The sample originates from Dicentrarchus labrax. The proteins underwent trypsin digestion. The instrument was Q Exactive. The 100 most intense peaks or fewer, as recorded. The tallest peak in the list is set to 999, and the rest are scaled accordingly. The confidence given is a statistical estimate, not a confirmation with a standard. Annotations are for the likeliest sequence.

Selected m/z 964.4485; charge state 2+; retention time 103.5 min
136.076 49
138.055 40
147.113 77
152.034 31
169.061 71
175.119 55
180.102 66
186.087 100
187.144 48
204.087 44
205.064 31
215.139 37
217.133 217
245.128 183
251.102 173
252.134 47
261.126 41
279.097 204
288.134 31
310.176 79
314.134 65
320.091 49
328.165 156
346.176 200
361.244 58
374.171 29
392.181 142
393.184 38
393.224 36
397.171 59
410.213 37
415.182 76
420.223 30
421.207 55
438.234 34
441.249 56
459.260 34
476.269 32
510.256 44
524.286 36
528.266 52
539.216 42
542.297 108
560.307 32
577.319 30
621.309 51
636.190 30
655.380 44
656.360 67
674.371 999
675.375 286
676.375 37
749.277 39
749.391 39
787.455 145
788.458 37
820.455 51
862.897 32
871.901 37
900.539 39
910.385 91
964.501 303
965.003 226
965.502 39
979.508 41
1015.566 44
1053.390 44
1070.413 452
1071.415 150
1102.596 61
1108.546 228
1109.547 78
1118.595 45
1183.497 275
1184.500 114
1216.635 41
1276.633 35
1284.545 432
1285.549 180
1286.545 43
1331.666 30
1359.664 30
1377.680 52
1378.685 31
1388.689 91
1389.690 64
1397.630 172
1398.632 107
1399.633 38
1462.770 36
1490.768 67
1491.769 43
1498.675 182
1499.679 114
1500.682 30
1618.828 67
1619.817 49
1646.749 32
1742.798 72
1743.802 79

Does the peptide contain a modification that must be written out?
Yes. Mods: carbamidomethylation on C9 and carbamidomethylation on C10.

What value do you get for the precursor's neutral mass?
The m/z less the proton mass (1.00728), all multiplied by 2, is 1926.882 Da.

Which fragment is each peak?
ion	m/z
y1+	175.119
y3+	393.224
y5+	621.309
y7+	910.385
y8+	1070.413
y9+	1183.497
y10+	1284.545
y11+	1397.630
y12+	1498.675
y14+	1742.798
y14++	871.901
b2+	186.087
y8-NH3+	1053.390
y14-H2O++	862.897
b2-NH3+	169.061
internal PFT-H2O	328.165
internal PFT	346.176
internal PFTL	459.260
internal PFTLT	560.307
y8+ isotope	1071.415
y9+ isotope	1184.500
y10+ isotope	1285.549
y10+ 2nd isotope	1286.545
y11+ isotope	1398.632
y11+ 2nd isotope	1399.633
y12+ isotope	1499.679
y12+ 2nd isotope	1500.682
y14+ isotope	1743.802

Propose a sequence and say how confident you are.
GQPFTLTIC[Carbamidomethyl]C[Carbamidomethyl]ENNAFR
Confidence: very likely, 90%

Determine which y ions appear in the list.
y1, y3, y5, y7, y8, y9, y10, y11, y12 and y14.